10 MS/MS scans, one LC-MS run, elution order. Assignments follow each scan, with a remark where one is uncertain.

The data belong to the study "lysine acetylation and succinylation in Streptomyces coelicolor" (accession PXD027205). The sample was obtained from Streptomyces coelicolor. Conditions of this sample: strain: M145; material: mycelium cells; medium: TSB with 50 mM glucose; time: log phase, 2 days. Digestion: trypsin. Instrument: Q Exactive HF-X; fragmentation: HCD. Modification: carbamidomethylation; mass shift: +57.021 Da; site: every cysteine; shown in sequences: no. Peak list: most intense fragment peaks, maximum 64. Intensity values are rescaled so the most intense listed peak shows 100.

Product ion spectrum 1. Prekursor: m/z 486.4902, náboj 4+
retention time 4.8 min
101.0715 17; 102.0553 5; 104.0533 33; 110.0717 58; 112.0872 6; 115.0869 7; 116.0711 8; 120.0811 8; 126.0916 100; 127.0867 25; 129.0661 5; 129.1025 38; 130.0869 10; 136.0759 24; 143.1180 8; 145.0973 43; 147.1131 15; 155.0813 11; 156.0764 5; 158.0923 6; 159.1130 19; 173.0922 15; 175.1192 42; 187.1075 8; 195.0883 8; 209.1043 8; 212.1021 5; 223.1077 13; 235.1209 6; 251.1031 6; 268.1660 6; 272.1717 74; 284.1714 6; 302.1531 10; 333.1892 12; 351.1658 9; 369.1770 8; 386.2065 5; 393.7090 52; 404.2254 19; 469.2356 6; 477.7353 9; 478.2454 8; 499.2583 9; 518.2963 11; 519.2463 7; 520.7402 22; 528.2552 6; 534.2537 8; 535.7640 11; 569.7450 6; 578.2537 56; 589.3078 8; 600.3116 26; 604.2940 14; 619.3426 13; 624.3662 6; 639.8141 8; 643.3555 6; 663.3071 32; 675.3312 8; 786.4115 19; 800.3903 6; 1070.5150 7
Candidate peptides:
1) TAK[+42.0106]SYAAHGEAGHTTLER via the M+1 peak [0.99]
Chemical formula: C82H128N26O29
Calculated monoisotopic mass: 1940.9341 Da
Organism: Streptomyces coelicolor
Annotated peaks:
175.12 y1
518.30 y4
619.34 y5
1070.52 y10
535.76 y10 2+
604.29 y11 2+
639.81 y12 2+
675.33 y13 2+
173.09 b2
158.09 y1-NH3
155.08 b2-H2O
520.74 b10-H2O 2+
145.10 a2
102.06 imm(E)
110.07 imm(H)
112.09 imm(R-NH3)
126.09 imm(K(ac)-NH3)
136.08 imm(Y)
143.12 imm(K(ac))

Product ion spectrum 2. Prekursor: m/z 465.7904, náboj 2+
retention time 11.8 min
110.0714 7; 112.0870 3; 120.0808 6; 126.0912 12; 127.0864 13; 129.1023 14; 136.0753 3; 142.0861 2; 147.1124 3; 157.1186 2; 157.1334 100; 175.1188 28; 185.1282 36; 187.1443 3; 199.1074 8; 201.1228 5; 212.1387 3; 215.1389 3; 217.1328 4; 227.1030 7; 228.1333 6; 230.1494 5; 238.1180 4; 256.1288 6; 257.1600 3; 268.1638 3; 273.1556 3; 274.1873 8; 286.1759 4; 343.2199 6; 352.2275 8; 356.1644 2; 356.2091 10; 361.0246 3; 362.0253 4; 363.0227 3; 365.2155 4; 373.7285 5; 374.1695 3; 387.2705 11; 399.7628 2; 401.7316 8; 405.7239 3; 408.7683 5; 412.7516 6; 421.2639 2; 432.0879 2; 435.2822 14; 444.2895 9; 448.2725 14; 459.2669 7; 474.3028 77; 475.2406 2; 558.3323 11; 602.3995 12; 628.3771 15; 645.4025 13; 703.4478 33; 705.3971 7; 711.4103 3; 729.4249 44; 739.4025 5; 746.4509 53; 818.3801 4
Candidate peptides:
1) ALTK[+43.0058]SLVR [0.90]
Chemical formula: C40H75N13O12
Calculated monoisotopic mass: 929.5658 Da
Organism: Streptomyces coelicolor
Annotated peaks:
175.12 y1
274.19 y2
387.27 y3
474.30 y4
645.40 y5
746.45 y6
373.73 y6 2+
185.13 b2
286.18 b3
257.16 y2-NH3
628.38 y5-NH3
729.42 y6-NH3
365.22 y6-NH3 2+
421.26 y7-H2O 2+
268.16 b3-H2O
157.13 a2
187.14 int LT-CO
201.12 int SL
215.14 int LT
273.16 int TK[+43.0058]
112.09 imm(R-NH3)

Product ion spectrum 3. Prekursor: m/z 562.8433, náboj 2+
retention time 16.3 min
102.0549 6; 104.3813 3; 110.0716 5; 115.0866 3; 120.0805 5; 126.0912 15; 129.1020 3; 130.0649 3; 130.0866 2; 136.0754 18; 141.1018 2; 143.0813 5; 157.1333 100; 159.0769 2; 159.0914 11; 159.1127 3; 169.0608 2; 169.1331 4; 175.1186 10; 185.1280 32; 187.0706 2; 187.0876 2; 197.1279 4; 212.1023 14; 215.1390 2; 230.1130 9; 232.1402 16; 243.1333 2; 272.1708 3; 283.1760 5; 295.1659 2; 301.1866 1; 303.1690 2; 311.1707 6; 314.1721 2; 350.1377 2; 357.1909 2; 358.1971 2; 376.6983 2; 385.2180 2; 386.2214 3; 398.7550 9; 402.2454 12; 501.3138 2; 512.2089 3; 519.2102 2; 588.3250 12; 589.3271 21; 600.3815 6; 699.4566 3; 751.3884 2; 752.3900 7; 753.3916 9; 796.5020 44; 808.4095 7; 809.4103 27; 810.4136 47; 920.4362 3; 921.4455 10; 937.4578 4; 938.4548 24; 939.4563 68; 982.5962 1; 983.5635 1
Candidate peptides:
1) AASVPVVK[+42.0106]VGR [0.85]
2) AASVPVVVK[+42.0106]GR [0.15]
These differ by one swap of neighbours.
Chemical formula: C50H89N15O14
Calculated monoisotopic mass: 1123.6713 Da
Organism: Streptomyces coelicolor
Annotated peaks under the best match:
175.12 y1
232.14 y2
501.31 y4
600.38 y5
699.46 y6
796.50 y7
398.76 y7 2+
982.60 y9
143.08 b2
230.11 b3
212.10 b3-H2O
311.17 b4-H2O
115.09 a2
126.09 imm(K(ac)-NH3)

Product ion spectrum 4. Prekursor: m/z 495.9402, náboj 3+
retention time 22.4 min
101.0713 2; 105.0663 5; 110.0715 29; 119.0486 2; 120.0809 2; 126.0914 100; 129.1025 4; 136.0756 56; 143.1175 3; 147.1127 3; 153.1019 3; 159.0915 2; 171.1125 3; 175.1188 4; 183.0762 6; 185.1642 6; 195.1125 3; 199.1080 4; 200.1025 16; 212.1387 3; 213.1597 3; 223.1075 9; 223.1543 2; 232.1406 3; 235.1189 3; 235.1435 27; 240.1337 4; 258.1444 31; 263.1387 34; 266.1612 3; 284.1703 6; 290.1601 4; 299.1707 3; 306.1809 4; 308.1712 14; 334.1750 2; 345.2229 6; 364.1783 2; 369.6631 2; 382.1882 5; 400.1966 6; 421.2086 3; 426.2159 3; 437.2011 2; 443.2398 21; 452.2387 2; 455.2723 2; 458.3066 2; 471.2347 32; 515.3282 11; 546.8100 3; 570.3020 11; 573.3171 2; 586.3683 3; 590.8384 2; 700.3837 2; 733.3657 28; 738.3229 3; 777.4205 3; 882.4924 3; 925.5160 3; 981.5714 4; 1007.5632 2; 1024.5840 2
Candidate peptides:
1) YVAQVDELLK[+43.0058]HK [0.75]
Annotated peaks:
147.11 y1
284.17 y2
455.27 y3
925.52 y7
1024.58 y8
263.14 b2
334.18 b3
129.10 y1-H2O
266.16 y2-H2O
1007.56 y8-NH3
235.14 a2
306.18 a3
299.17 int VAQ
101.07 imm(Q)
110.07 imm(H)
136.08 imm(Y)

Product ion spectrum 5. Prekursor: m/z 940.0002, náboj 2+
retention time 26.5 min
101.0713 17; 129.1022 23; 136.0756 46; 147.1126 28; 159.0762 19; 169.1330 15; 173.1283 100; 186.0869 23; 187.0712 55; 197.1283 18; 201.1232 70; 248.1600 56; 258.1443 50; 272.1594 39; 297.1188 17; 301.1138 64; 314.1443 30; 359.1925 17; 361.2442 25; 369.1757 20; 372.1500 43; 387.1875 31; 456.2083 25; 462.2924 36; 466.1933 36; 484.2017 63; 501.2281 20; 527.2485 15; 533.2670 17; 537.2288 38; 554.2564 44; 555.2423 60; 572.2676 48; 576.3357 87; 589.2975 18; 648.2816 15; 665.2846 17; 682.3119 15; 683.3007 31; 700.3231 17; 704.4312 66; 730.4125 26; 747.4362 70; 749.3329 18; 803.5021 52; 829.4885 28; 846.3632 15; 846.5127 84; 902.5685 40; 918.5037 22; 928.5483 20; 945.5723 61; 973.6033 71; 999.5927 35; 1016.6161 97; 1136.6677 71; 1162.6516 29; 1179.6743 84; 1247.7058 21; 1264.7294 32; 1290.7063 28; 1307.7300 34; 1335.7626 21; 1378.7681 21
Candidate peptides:
1) SLGENAQYAVVK[+43.0058]NTLTK [0.90]
Chemical formula: C81H135N23O28
Calculated monoisotopic mass: 1877.9847 Da
Organism: Streptomyces coelicolor
Annotated peaks:
147.11 y1
248.16 y2
361.24 y3
462.29 y4
576.34 y5
747.44 y6
945.57 y8
1016.62 y9
1179.67 y10
1307.73 y11
1378.77 y12
201.12 b2
258.14 b3
387.19 b4
501.23 b5
572.27 b6
700.32 b7
129.10 y1-H2O
730.41 y6-NH3
928.55 y8-NH3
1162.65 y10-NH3
1290.71 y11-NH3
369.18 b4-H2O
484.20 b5-NH3
554.26 b6-H2O
555.24 b6-NH3
682.31 b7-H2O
683.30 b7-NH3
846.36 b8-NH3
173.13 a2
359.19 a4
159.08 int GE-CO
186.09 int NA
187.07 int GE
301.11 int GEN
314.14 int NAQ
372.15 int GENA
101.07 imm(Q)
136.08 imm(Y)

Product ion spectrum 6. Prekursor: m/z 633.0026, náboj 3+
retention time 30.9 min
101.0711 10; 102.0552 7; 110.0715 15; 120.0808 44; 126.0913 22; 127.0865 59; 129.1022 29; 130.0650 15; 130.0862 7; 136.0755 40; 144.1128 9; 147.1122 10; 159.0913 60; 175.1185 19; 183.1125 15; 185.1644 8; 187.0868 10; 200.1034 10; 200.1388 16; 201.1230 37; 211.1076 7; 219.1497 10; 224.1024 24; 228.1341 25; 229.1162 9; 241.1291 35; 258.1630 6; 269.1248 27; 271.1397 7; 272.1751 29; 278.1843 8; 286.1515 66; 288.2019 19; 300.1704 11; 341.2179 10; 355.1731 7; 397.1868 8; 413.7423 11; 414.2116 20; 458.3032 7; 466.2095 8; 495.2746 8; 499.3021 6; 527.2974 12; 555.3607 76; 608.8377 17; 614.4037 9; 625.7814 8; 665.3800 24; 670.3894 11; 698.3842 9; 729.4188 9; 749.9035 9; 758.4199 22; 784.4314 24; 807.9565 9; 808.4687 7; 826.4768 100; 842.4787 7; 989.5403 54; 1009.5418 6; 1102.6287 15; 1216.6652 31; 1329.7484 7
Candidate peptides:
1) EVWSVAQAAK[+43.0058]NDPAVLR [0.85]
Chemical formula: C83H133N25O26
Calculated monoisotopic mass: 1895.9854 Da
Organism: Streptomyces coelicolor
Annotated peaks:
175.12 y1
288.20 y2
458.30 y4
555.36 y5
278.18 y5 2+
670.39 y6
784.43 y7
698.38 y13 2+
229.12 b2
1009.54 y9-NH3
211.11 b2-H2O
397.19 b3-H2O
102.06 a1
201.12 a2
271.14 int AQA
101.07 imm(Q)
159.09 imm(W)

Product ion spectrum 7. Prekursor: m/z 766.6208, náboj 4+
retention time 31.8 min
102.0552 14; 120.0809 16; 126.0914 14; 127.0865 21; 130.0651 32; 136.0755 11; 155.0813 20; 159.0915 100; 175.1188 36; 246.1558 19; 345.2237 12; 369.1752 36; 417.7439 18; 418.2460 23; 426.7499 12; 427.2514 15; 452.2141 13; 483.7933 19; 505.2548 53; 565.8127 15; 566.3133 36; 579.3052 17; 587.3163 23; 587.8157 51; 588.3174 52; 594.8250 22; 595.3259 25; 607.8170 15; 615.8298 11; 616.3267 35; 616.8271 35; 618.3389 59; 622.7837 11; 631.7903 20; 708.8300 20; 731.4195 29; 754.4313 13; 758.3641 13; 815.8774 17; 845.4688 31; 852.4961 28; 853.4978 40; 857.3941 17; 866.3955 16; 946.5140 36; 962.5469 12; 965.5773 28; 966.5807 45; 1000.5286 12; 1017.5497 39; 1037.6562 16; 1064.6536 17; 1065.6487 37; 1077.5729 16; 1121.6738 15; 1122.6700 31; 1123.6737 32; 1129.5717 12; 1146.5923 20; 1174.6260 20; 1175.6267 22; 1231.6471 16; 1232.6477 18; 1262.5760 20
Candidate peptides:
1) EALHEHGK[+43.0058]TSEPGVDTWEATNLLCVAR [0.80]
Annotated peaks:
175.12 y1
246.16 y2
345.22 y3
505.25 y4
618.34 y5
731.42 y6
845.47 y7
946.51 y8
1017.55 y9
1146.59 y10
1262.58 b11
631.79 b11 2+
708.83 b13 2+
758.36 b14 2+
815.88 b15 2+
866.40 b16 2+
1000.53 y9-NH3
1129.57 y10-NH3
622.78 b11-H2O 2+
857.39 b16-H2O 2+
102.06 a1
369.18 int PGVD
159.09 imm(W)

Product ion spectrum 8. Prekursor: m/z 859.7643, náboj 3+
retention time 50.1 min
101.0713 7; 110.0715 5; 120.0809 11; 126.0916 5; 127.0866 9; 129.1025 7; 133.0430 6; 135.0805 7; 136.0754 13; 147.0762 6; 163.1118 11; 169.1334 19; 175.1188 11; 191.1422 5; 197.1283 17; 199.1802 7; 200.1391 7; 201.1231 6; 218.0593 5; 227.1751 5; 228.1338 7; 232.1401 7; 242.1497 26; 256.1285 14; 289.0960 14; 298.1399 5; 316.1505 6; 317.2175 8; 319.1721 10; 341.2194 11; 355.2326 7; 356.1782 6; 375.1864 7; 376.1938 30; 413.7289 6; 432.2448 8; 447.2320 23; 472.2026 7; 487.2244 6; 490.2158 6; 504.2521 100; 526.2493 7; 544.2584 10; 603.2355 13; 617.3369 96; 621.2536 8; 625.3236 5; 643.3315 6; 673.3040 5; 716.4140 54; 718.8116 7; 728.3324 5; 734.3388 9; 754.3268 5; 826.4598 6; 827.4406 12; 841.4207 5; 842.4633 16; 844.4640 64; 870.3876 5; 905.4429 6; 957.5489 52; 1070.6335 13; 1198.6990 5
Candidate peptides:
1) SSVTDMLK[+43.0058]NAECGAIIQVIGAGSGR [0.90]
Chemical formula: C105H181N33O38S2
Calculated monoisotopic mass: 2576.2687 Da
Organism: Streptomyces coelicolor
Annotated peaks:
175.12 y1
232.14 y2
319.17 y3
376.19 y4
447.23 y5
504.25 y6
617.34 y7
844.46 y9
957.55 y10
1070.63 y11
1198.70 y13
375.19 b4
490.22 b5
621.25 b6
734.34 b7
905.44 b8
718.81 b13 2+
754.33 b14 2+
487.22 y6-NH3
826.46 y9-H2O
827.44 y9-NH3
413.73 y9-H2O 2+
256.13 b3-H2O
472.20 b5-H2O
147.08 a2
199.18 int II-CO
200.14 int QV-CO
201.12 int VT
218.06 int CG
227.18 int II
228.13 int QV
242.15 int IQ
289.10 int CGA
298.14 int VTD-H2O
316.15 int VTD
341.22 int IQV
355.23 int IIQ
101.07 imm(Q)
133.04 imm(C(cam))

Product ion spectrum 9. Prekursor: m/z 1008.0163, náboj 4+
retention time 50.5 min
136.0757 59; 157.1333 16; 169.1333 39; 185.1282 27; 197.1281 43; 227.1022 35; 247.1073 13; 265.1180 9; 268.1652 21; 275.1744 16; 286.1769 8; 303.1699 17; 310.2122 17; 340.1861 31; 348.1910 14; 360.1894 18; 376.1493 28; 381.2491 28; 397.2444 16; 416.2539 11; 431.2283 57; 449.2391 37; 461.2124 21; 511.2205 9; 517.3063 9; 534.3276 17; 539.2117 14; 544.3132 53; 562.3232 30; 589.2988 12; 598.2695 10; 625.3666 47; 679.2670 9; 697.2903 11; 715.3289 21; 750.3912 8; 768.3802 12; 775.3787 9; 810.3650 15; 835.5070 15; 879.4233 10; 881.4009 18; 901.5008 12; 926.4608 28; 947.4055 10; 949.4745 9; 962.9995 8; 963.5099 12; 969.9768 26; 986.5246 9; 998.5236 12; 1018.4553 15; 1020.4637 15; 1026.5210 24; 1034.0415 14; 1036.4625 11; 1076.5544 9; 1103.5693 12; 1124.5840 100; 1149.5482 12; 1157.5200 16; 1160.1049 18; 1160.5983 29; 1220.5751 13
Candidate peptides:
1) ALYTLPELPYDYSALAPVISPEIIELHHDK[+42.0106]HHAAY [0.90]
Chemical formula: C189H278N44O54
Calculated monoisotopic mass: 4028.0360 Da
Organism: Streptomyces coelicolor
Annotated peaks:
461.21 y4
598.27 y5
768.38 y6
1020.46 y8
1157.52 y9
926.46 y15 2+
969.98 y16 2+
1026.52 y17 2+
1124.58 y19 2+
1160.10 y20 2+
185.13 b2
348.19 b3
449.24 b4
562.32 b5
901.50 b8
431.23 b4-H2O
544.31 b5-H2O
157.13 a2
534.33 a5
169.13 int PV-CO
197.13 int PV
227.10 int PE
247.11 int YT-H2O
265.12 int YT
268.17 int APV
310.21 int PVI
340.19 int LPE
376.15 int PYD
381.25 int LAPV
397.24 int PVIS
539.21 int PYDY
715.33 int PELPYD
136.08 imm(Y)
1160.60 y20 2+ isotope

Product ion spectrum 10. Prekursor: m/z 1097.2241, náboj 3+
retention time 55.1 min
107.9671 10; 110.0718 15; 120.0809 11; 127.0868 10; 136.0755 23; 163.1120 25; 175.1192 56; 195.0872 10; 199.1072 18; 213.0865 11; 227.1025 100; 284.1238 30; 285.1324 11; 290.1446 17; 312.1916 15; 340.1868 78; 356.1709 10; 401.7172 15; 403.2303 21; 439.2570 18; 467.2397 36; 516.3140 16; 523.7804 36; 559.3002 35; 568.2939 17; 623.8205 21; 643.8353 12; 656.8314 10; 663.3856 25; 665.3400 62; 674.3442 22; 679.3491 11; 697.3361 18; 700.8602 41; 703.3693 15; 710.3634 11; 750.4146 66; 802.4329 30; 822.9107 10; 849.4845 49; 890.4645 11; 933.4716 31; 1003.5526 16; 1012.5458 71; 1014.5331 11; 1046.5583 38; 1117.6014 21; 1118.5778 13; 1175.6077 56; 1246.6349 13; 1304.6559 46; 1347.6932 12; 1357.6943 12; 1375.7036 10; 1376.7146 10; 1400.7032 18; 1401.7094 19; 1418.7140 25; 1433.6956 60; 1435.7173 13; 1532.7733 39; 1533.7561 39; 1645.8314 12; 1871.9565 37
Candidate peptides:
1) GHTVHK[+43.0058]VMIAETAPEIVEEYYVSFLLDR [0.85]
Chemical formula: C149H229N37O45S
Calculated monoisotopic mass: 3288.6489 Da
Organism: Streptomyces coelicolor
Annotated peaks:
175.12 y1
290.14 y2
403.23 y3
516.31 y4
663.39 y5
750.41 y6
849.48 y7
1012.55 y8
1175.61 y9
1304.66 y10
1433.70 y11
1532.77 y12
1645.83 y13
1871.96 y15
195.09 b2
703.37 b6
802.43 b7
401.72 b7 2+
933.47 b8
467.24 b8 2+
1046.56 b9
523.78 b9 2+
1117.60 b10
559.30 b10 2+
1246.63 b11
623.82 b11 2+
1347.69 b12
674.34 b12 2+
1418.71 b13
822.91 b15 2+
665.34 b12-H2O 2+
1400.70 b13-H2O
1401.71 b13-NH3
700.86 b13-H2O 2+
1435.72 b25-NH3 2+
199.11 int PE-CO
227.10 int PE
340.19 int PEI
439.26 int PEIV
568.29 int PEIVE
697.34 int PEIVEE
110.07 imm(H)
120.08 imm(F)
136.08 imm(Y)